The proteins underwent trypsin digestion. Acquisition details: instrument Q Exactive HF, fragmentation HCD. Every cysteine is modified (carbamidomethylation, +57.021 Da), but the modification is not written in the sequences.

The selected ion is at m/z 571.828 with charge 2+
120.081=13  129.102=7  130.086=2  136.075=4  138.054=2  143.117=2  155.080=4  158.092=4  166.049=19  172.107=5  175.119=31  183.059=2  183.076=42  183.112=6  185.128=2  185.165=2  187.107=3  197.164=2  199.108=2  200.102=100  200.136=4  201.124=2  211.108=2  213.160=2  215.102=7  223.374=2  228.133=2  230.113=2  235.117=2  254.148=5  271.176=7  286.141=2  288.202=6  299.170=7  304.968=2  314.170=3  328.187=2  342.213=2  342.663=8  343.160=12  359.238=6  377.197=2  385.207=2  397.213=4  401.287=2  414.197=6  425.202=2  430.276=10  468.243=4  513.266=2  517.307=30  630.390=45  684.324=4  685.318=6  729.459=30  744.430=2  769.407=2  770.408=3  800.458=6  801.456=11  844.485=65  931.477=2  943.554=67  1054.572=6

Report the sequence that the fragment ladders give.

The precursor is at m/z 571.828, its charge is 2+, and its neutral mass is 1141.641 Da.

y series, C-terminal residue first, counted from water plus a proton (19.018):
y1 175.119: +156.101 = R
y2 288.202: +113.083 = L/I
y3 359.238: +71.036 = A
y4 430.276: +71.038 = A
y5 517.307: +87.031 = S
y6 630.390: +113.083 = L/I
y7 729.459: +99.069 = V
y8 844.485: +115.026 = D
y9 943.554: +99.069 = V
MH+ minus the last y ion: 199.09 = a gap that may be A + Q (this step gives no order)

For the b series, read from the N-terminus and start from a proton (1.007):
b2 200.102: +199.095 = a gap that may be A + Q (this step gives no order)
b3 299.170: +99.068 = V
b4 414.197: +115.027 = D
b5 513.266: +99.069 = V

What the steps support is <gap 199.095>VDVLSAALR; they leave the rest open. Mass does not tell L from I, so L stands for either.

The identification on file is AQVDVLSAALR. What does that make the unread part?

199.095: AQ, 199.096 by calculation
Calculated mass 1141.646 Da; observed 1141.641 Da.

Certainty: almost certain, 99%
Peaks accounted for: 175.119 is y1, 288.202 is y2, 359.238 is y3, 430.276 is y4, 517.307 is y5, 630.390 is y6, 729.459 is y7, 844.485 is y8, 943.554 is y9, 200.102 is b2, 299.170 is b3, 414.197 is b4, 513.266 is b5, 158.092 is y1-17, 342.213 is y3-17, 183.076 is b2-17, 172.107 is a2, 271.176 is a3, 183.112 is internal LS-18, 185.128 is internal AL, 185.165 is internal VL-28, 187.107 is internal VD-28, 201.124 is internal LS, 213.160 is internal VL, 215.102 is internal VD, 228.133 is internal QV, 230.113 is internal SAA, 314.170 is internal VDV, 328.187 is internal DVL, 343.160 is internal QVD